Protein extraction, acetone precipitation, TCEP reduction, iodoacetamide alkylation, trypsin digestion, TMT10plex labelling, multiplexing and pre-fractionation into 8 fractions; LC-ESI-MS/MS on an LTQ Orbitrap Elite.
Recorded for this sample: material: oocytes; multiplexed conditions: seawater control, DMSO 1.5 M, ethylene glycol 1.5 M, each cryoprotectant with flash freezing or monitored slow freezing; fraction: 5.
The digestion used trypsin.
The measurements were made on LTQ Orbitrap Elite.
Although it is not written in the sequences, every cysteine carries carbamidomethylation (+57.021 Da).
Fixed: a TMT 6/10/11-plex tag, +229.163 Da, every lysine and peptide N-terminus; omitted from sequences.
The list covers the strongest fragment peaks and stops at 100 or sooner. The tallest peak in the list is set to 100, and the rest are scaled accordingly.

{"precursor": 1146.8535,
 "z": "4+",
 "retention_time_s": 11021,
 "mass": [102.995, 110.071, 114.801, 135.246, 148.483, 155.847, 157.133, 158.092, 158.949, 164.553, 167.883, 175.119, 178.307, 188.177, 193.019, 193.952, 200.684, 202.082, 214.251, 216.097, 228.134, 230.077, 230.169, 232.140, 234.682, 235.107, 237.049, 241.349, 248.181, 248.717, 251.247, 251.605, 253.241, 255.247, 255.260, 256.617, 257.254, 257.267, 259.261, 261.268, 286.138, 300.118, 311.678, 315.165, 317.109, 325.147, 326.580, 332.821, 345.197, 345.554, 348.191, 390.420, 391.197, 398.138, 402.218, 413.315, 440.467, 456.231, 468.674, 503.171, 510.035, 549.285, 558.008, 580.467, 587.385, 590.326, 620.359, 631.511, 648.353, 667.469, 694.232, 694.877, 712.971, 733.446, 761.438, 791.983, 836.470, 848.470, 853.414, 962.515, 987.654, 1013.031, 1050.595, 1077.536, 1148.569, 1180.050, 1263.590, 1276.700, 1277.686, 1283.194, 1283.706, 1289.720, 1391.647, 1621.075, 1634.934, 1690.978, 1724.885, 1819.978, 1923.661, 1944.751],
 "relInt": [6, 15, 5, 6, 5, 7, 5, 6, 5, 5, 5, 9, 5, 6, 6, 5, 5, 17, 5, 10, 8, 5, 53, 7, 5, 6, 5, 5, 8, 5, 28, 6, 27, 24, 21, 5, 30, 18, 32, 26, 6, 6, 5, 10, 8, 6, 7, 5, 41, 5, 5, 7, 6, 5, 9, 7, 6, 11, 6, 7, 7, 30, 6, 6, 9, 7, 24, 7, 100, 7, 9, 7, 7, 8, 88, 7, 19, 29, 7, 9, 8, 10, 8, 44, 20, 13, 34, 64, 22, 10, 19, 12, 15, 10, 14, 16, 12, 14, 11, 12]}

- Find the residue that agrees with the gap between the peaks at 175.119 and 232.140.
  Peak-to-peak difference 57.021; matches glycine (G), residue mass 57.021.

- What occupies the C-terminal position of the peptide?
  R (arginine).

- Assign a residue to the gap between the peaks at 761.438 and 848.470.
  That is a gap of 87.032, so it matches serine (S) (residue mass 87.032).

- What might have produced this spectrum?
  N[Deamidated]GFVISNDADQTNVSNIYAIGDILEGKPELTPVAIHSGR
Certainty: very high, 99%

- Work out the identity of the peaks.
  b4 648.35
b5 761.44
y12 1276.70
tag ion 230.17
b8 1077.54
b1 345.20
b10 1263.59
b3 549.29
b6 848.47
a4 620.36
b9 1148.57
y8 836.47
SN internal 202.08
y14 1690.98
H immonium 110.07
b11 1391.65
y4 456.23
ISN internal 315.17
TN internal 216.10
b2 402.22
b7 962.52
y1 175.12
y10 1050.60
SND internal 317.11
NI internal 228.13
a5 733.45
y2 232.14
y11++ 590.33
NIY internal 391.20
y1-NH3 158.09
YA internal 235.11
IGD internal 286.14
IYA internal 348.19
ND internal 230.08
y6-H2O++ 311.68

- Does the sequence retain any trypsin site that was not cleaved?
  No missed cleavages.

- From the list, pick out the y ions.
  y1, y2, y4, y8, y10, y11, y12 and y14.

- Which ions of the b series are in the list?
  b1, b2, b3, b4, b5, b6, b7, b8, b9, b10 and b11.